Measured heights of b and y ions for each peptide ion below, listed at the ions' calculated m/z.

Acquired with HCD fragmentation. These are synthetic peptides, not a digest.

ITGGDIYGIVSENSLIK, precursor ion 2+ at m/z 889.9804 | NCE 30
147.113, 829 (y1) / 215.139, 1854 (b2) /
260.197, 925 (y2) / 329.182, 294 (b4) /
373.281, 494 (y3) / 444.209, 4988 (b5) /
460.313, 460 (y4) / 557.293, 1661 (b6) /
574.356, 1118 (y5) / 703.398, 815 (y6) /
720.356, 450 (b7) / 777.378, 994 (b8) /
790.430, 4067 (y7) / 833.438, 203 (y16(2+)) /
889.499, 10000 (y8) / 890.462, 4502 (b9) /
989.530, 225 (b10) / 1002.583, 1580 (y9) /
1059.604, 7891 (y10) / 1076.562, 203 (b11) /
1222.668, 7446 (y11) / 1335.752, 1350 (y12) /
1450.779, 480 (y13) / 1507.800, 243 (y14) /
1564.822, 1421 (y15)

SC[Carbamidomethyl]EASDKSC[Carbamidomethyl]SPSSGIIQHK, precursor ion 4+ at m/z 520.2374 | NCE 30
147.113, 3223 (y1) / 248.070, 10000 (b2) /
263.161, 2727 (y4(2+)) / 284.172, 5200 (y2) /
348.214, 1293 (y6(2+)) / 391.730, 1368 (y7(2+)) /
412.230, 2661 (y3) / 448.150, 1039 (b4) /
483.772, 7549 (y9(2+)) / 513.187, 955 (b9(2+)) /
515.256, 1266 (y14(3+)) / 525.314, 8799 (y4) /
544.267, 2639 (y15(3+)) / 556.703, 873 (b10(2+)) /
567.946, 3760 (y16(3+)) / 610.960, 3091 (y17(3+)) /
638.398, 1466 (y5) / 664.303, 1165 (y18(3+)) /
695.420, 4800 (y6) / 782.452, 5488 (y7) /
815.896, 3572 (y15(2+)) / 865.336, 1205 (b8) /
869.484, 4485 (y8) / 966.537, 3293 (y9)

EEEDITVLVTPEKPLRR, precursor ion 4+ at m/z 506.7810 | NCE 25
175.119, 219 (y1) / 259.092, 217 (b2) /
299.187, 306 (y7(3+)) / 332.870, 394 (y8(3+)) /
335.230, 372 (y5(2+)) / 365.893, 265 (y9(3+)) /
388.135, 55 (b3) / 399.751, 48 (y6(2+)) /
403.587, 1460 (y10(3+)) / 436.610, 887 (y11(3+)) /
448.277, 3103 (y7(2+)) / 470.293, 1248 (y12(3+)) /
498.801, 5630 (y8(2+)) / 503.162, 247 (b4) /
507.987, 735 (y13(3+)) / 541.357, 50 (y4) /
546.330, 853 (y14(3+)) / 548.335, 8384 (y9(2+)) /
589.344, 807 (y15(3+)) / 604.877, 10000 (y10(2+)) /
616.246, 401 (b5) / 654.411, 3059 (y11(2+)) /
704.935, 2144 (y12(2+)) / 717.294, 525 (b6) /
761.477, 215 (y13(2+)) / 816.362, 514 (b7) /
818.991, 58 (y14(2+)) / 929.446, 192 (b8)

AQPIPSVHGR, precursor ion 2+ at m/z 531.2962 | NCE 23
200.103, 4294 (b2) / 297.156, 448 (b3) /
326.680, 1483 (y6(2+)) / 369.199, 56 (y3) /
410.240, 949 (b4) / 431.748, 10000 (y8(2+)) /
495.778, 52 (y9(2+)) / 652.353, 5791 (y6) /
765.437, 202 (y7) / 862.489, 8887 (y8)

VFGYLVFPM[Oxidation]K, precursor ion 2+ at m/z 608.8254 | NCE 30
147.113, 593 (y1) / 247.144, 3569 (b2) /
294.148, 550 (y2) / 304.166, 2568 (b3) /
391.201, 10000 (y3) / 467.229, 537 (b4) /
538.269, 4551 (y4) / 559.291, 112 (y9(2+)) /
580.313, 1458 (b5) / 637.338, 2671 (y5) /
679.381, 116 (b6) / 750.422, 2761 (y6) /
913.485, 869 (y7) / 970.507, 5342 (y8) /
1070.538, 111 (b9) / 1117.575, 983 (y9)

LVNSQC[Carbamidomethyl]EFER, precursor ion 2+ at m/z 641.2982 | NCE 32
175.119, 971 (y1) / 213.160, 3079 (b2) /
304.162, 547 (y2) / 327.203, 791 (b3) /
370.655, 71 (y5(2+)) / 414.235, 253 (b4) /
434.685, 220 (y6(2+)) / 451.230, 1031 (y3) /
478.201, 253 (y7(2+)) / 535.222, 338 (y8(2+)) /
542.293, 70 (b5) / 580.273, 936 (y4) /
584.756, 105 (y9(2+)) / 702.324, 42 (b6) /
740.303, 3613 (y5) / 868.362, 1829 (y6) /
955.394, 3696 (y7) / 978.435, 75 (b8) /
1069.437, 10000 (y8) / 1168.505, 587 (y9)

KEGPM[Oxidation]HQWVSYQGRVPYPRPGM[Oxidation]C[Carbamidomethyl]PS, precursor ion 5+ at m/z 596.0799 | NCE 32
106.050, 544 (y1) / 203.103, 10000 (y2) /
258.145, 238 (b2) / 315.166, 70 (b3) /
348.660, 986 (b6(2+)) / 363.133, 917 (y3) /
399.522, 51 (b10(3+)) / 412.219, 93 (b4) /
412.690, 2612 (b7(2+)) / 478.232, 118 (y12(3+)) /
505.729, 1885 (b8(2+)) / 555.263, 1592 (b9(2+)) /
559.254, 327 (b5) / 567.604, 429 (b14(3+)) /
589.260, 280 (y10(2+)) / 598.779, 536 (b10(2+)) /
600.626, 1043 (b15(3+)) / 632.977, 125 (b16(3+)) /
656.314, 161 (y17(3+)) / 664.243, 269 (y6) /
680.311, 243 (b11(2+)) / 687.332, 1299 (b17(3+)) /
696.313, 1230 (b6) / 718.340, 142 (y18(3+)) /
745.356, 419 (y13(2+)) / 809.385, 614 (y14(2+)) /
824.372, 468 (b7) / 855.724, 129 (y21(3+)) /
925.430, 224 (b23(3+)) / 934.433, 119 (y16(2+))

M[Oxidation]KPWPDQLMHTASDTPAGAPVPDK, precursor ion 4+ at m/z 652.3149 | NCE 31
147.113, 1719 (y1) / 262.140, 556 (y2) /
276.138, 2158 (b2) / 278.160, 2227 (y5(2+)) /
359.193, 10000 (y3) / 426.235, 5146 (y9(2+)) /
450.208, 367 (b7(2+)) / 458.261, 314 (y4) /
552.250, 235 (b14(3+)) / 555.314, 5674 (y5) /
559.270, 922 (b4) / 572.270, 386 (b9(2+)) /
585.932, 560 (b15(3+)) / 626.351, 987 (y6) /
640.799, 393 (b10(2+)) / 683.372, 5205 (y7) /
726.842, 781 (b12(2+)) / 754.409, 2734 (y8) /
770.358, 398 (b13(2+)) / 771.349, 991 (b6) /
827.871, 2029 (b14(2+)) / 851.462, 1604 (y9) /
878.395, 3777 (b15(2+))

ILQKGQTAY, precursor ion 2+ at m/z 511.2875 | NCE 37
182.081, 10000 (y1) / 227.175, 3828 (b2) /
253.118, 2412 (y2) / 334.708, 130 (b6(2+)) /
354.166, 482 (y3) / 355.234, 1203 (b3) /
398.203, 333 (y7(2+)) / 482.225, 201 (y4) /
483.329, 225 (b4) / 539.246, 54 (y5) /
540.350, 450 (b5) / 667.341, 2612 (y6) /
668.409, 562 (b6) / 769.457, 766 (b7) /
795.400, 1186 (y7) / 840.494, 187 (b8) /
908.484, 1002 (y8)

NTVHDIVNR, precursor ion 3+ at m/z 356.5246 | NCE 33
175.119, 7896 (y1) / 194.619, 252 (y3(2+)) /
289.162, 10000 (y2) / 377.204, 4292 (y6(2+)) /
388.230, 8848 (y3) / 501.314, 4680 (y4) /
567.252, 255 (b5) / 616.341, 8086 (y5) /
753.400, 1587 (y6)

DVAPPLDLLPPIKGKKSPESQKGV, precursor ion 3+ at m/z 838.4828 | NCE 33
118.086, 627 (y1) / 215.103, 6719 (b2) /
286.140, 2159 (b3) / 303.203, 3574 (y3) /
383.193, 483 (b4) / 518.293, 1469 (y5) /
636.867, 794 (y12(2+)) / 685.408, 2896 (b13(2+)) /
744.389, 2063 (y7) / 790.462, 10000 (y15(2+)) /
831.421, 1418 (y8) / 847.004, 991 (y16(2+)) /
959.516, 1261 (y9) / 961.060, 1672 (y18(2+)) /
1017.602, 895 (y19(2+)) / 1066.128, 2664 (y20(2+)) /
1114.654, 4116 (y21(2+)) / 1144.632, 1498 (y11) /
1579.917, 641 (y15)